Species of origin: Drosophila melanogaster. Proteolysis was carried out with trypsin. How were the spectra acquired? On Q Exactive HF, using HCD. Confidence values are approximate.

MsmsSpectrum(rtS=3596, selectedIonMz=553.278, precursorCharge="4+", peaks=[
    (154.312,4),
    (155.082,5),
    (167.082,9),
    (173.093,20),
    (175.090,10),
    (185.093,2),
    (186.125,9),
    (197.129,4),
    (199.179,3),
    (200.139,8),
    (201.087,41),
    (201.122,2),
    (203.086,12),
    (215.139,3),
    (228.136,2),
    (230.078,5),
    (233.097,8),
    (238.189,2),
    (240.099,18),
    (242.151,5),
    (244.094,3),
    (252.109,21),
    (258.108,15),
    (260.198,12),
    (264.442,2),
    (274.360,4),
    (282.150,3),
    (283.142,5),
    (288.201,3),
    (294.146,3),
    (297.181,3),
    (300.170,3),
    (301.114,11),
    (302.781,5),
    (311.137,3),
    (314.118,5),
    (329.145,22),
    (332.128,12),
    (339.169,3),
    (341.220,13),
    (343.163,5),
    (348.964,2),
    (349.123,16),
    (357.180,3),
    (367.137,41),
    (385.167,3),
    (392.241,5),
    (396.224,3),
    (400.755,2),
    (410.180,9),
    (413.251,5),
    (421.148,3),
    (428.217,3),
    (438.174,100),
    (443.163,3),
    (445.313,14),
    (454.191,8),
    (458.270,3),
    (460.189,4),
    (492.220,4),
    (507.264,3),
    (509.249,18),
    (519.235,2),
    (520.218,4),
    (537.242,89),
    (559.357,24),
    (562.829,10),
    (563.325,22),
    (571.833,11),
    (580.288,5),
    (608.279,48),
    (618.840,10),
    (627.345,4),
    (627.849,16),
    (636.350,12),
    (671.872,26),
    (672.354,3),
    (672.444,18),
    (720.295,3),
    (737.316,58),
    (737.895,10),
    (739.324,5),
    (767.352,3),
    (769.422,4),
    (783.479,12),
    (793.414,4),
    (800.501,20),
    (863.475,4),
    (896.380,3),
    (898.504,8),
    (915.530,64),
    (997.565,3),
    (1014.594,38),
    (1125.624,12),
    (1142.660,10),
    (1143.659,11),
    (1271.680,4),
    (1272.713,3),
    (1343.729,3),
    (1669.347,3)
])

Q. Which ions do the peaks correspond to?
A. 173.093 -> internal AE-CO; 175.090 -> internal MA-CO; 200.139 -> internal QV-CO; 201.087 -> internal AE; 203.086 -> internal MA; 228.136 -> internal QV; 230.078 -> internal ND; 240.099 -> internal EQ-H2O; 242.151 -> internal QL; 244.094 -> internal DQ; 252.109 -> b2; 258.108 -> internal EQ; 260.198 -> y2; 300.170 -> internal NK(cam); 301.114 -> internal NDA; 311.137 -> internal AEQ-H2O; 314.118 -> internal AEM-H2O; 329.145 -> internal AEQ; 332.128 -> internal AEM; 339.169 -> internal EQV-H2O; 343.163 -> internal QVD; 349.123 -> b3-H2O; 357.180 -> internal EQV; 367.137 -> b3; 392.241 -> y6-NH3++; 400.755 -> y6++; 410.180 -> a4; 413.251 -> internal LNK(cam); 421.148 -> b4-NH3; 428.217 -> internal AEQV; 438.174 -> b4; 445.313 -> y3; 458.270 -> y7++; 460.189 -> internal MAEQ; 509.249 -> a5; 519.235 -> b5-H2O; 520.218 -> b5-NH3; 537.242 -> b5; 559.357 -> y4; 562.829 -> y9-H2O++; 563.325 -> y9-NH3++; 571.833 -> y9++; 580.288 -> a6; 608.279 -> b6; 627.345 -> y10-H2O++; 636.350 -> y10++; 671.872 -> y11++; 672.444 -> y5; 720.295 -> b7-NH3; 737.316 -> b7; 783.479 -> y6-NH3; 800.501 -> y6; 898.504 -> y7-NH3; 915.530 -> y7; 997.565 -> y8-NH3; 1014.594 -> y8; 1125.624 -> y9-NH3; 1142.660 -> y9; 1143.659 -> y9 isotope

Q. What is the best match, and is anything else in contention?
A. HNDAVAEMAEQVDQLNK(cam)LK
Assignment confidence: very likely

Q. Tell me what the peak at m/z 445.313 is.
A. m/z 445.313 is due to y3, that is, the last 3 residues (KLK), charge 1+.

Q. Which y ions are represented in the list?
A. y2, y3, y4, y5, y6, y7, y8, y9, y10 and y11.

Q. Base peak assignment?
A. What appears at m/z 438.174 is b4, namely the first 4 residues (HNDA), charge 1+.

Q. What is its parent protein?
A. Myosin heavy chain, muscle (Mhc, P05661), residues 1195 to 1213; it is shared, with other genes numbering 1.